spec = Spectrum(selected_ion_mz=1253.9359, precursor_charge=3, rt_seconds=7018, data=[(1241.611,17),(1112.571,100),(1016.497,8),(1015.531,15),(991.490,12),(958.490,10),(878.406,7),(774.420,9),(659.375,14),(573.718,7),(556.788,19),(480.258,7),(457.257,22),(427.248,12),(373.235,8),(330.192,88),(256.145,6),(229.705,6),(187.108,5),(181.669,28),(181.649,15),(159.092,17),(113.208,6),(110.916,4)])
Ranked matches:
1) YTWLEQGILDQSEGTGPWIASWEPGPSTEANLAR | tentative
Observed mass: 3758.786 Da
Annotated peaks: y9 958.490, y11 1112.571, y11++ 556.788, y12 1241.611, b7 878.406, b8 991.490, imm W 159.092

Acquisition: Origin (species): Mycobacterium tuberculosis H37Rv. The peptides result from digestion with trypsin. Acquisition instrument: Orbitrap Eclipse.